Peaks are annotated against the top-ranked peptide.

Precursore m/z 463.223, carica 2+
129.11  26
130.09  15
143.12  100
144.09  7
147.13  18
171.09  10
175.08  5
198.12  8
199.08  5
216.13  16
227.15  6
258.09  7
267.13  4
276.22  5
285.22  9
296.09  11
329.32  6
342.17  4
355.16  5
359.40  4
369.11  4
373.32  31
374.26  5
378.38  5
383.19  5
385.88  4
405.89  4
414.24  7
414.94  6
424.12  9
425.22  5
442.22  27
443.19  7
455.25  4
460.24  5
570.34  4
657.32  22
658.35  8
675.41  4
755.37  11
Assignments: y1 (147.13); y3 (373.32); b3 (258.09); b4 (329.32); y1-H2O (129.11); y4-H3PO4 (442.22); y6-H3PO4 (570.34); b6-H3PO4 (455.25); y3 isotope (374.26); y4-H3PO4 isotope (443.19)
ID: AEGAGS(ph)LIK
Reliability: moderate, 65%
Alternatives: EQQLIS(ph)K (very weak, 30%)
Observed mass: 924.431 Da

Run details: Sample from Mus musculus. MS/MS acquired on Orbitrap Fusion Lumos. Low-resolution MS/MS; allow 0.5 m/z on fragment masses.